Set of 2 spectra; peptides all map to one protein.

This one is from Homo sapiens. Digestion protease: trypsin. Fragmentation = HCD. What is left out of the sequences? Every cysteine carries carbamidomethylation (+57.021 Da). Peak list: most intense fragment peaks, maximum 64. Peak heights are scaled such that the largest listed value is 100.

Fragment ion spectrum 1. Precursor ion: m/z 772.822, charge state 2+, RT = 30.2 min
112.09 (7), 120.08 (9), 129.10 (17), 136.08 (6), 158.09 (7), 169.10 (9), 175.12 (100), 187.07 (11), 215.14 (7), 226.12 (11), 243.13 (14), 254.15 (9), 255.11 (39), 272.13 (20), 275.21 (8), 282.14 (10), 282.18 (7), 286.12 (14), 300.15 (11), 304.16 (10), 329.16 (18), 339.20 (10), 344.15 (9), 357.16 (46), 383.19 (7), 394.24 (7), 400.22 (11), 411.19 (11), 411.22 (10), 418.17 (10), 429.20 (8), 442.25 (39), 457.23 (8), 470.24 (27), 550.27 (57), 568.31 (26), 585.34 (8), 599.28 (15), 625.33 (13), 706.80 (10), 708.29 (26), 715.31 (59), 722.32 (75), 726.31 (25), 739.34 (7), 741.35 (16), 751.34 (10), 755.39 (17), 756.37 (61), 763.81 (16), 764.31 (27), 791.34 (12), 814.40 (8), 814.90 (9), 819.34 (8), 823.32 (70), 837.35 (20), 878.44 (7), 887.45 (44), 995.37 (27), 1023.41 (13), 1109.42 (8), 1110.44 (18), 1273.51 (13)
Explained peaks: 112.09 Imm-R-NH3 | 120.08 Imm-F | 136.08 Imm-Y | 158.09 y1-NH3 | 175.12 y1 | 187.07 int GE | 255.11 b2-NH3 | 272.13 b2 | 418.17 b3-NH3 | 550.27 y4 | 706.80 y12-NH3++ | 708.29 b6 | 715.31 y12++ | 722.32 y6 | 763.81 precursor-H2O++ | 764.31 precursor-NH3++ | 819.34 y7-H2O | 823.32 b7 | 837.35 y7 | 995.37 b9 | 1023.41 y9 | 1109.42 b10 | 1110.44 y10 | 1273.51 y11
Leading candidate: DRYSGEN(+0.98)GDNFNR (prob. 99%)

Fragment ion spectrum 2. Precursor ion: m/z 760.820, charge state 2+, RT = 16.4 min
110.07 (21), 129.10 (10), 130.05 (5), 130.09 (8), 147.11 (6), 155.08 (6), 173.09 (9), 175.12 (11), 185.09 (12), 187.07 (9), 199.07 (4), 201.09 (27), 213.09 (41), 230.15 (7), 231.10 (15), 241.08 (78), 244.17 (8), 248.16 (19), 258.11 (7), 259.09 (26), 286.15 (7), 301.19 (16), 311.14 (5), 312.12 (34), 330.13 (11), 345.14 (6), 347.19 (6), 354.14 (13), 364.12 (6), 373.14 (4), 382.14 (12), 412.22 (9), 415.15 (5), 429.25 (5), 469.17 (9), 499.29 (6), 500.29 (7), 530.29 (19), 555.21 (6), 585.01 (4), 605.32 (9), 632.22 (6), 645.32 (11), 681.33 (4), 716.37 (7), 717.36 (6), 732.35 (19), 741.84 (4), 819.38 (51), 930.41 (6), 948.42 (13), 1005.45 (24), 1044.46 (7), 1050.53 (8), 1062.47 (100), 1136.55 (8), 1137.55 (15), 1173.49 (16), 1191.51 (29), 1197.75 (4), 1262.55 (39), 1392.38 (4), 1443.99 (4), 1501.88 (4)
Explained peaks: 129.10 y1-H2O | 130.05 b1 | 130.09 y1-NH3 | 147.11 y1 | 155.08 int GP | 173.09 int EA-CO | 187.07 int EG | 201.09 int EA | 231.10 a2 | 241.08 b2-H2O | 244.17 y2 | 258.11 int AEG | 259.09 b2 | 301.19 y3 | 312.12 b3-H2O | 330.13 b3 | 345.14 int DTQ | 373.14 int EGGE | 412.22 y4-NH3 | 429.25 y4 | 530.29 y5 | 555.21 b6-H2O | 645.32 y6 | 732.35 y7 | 819.38 y8 | 930.41 y9-H2O | 948.42 y9 | 1005.45 y10 | 1044.46 y11-H2O | 1062.47 y11 | 1173.49 y12-H2O | 1191.51 y12 | 1262.55 y13
Leading candidate: (+42.01)-SEAEGGESSDTQGPK (prob. 99%)

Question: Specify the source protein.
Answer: Probable ATP-dependent RNA helicase DDX4 (DDX4, Q9NQI0).

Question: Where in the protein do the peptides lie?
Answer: DRYSGENGDNFNR (24-36), SEAEGGESSDTQGPK (229-243).

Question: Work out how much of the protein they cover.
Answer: Of 724 residues, they cover 28 (4%).